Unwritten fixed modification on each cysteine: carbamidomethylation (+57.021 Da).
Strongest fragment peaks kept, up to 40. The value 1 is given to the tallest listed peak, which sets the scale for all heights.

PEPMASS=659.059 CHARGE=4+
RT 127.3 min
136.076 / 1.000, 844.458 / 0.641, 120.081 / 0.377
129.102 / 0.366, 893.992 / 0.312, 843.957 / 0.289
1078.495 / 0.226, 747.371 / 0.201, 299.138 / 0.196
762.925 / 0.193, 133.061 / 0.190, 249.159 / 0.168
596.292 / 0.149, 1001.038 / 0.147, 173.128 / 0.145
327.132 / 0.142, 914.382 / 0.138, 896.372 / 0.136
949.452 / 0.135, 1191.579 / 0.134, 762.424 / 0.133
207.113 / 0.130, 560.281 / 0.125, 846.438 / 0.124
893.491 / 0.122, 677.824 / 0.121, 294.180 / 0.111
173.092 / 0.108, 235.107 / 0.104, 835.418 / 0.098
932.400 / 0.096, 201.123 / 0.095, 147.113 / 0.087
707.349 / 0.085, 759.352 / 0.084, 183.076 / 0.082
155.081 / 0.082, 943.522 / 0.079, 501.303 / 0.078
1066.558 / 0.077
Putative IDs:
1. EAGSQKDESLAYYIENQFHEFK	near certain, 99%
Modified residues: none; Calculated monoisotopic mass: 2632.2082 Da; Protein: Transferrin receptor protein 1 (Tfrc, Q62351); Location: 158-179; Taxon: Mus musculus; Neutral mass: 2632.207 Da
Fragment annotation:
* 147.113 = y1
* 294.180 = y2
* 560.281 = y4
* 707.349 = y5
* 949.452 = y7
* 1078.495 = y8
* 1191.579 = y9
* 596.292 = y9++
* 677.824 = y10++
* 759.352 = y11++
* 932.400 = b9
* 129.102 = y1-H2O
* 183.076 = b2-H2O
* 327.132 = b4-H2O
* 914.382 = b9-H2O
* 173.092 = a2
* 173.128 = SL-CO internal
* 201.123 = SL internal
* 207.113 = AY-CO internal
* 235.107 = AY internal
* 120.081 = imm(F)
* 136.076 = imm(Y)

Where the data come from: The biological material was derived from Mus musculus. Sample details: genotype: wild type; material: lung; extract: integral membrane fraction (carbonate-extracted); time: adult. Proteins were subjected to digestion with trypsin.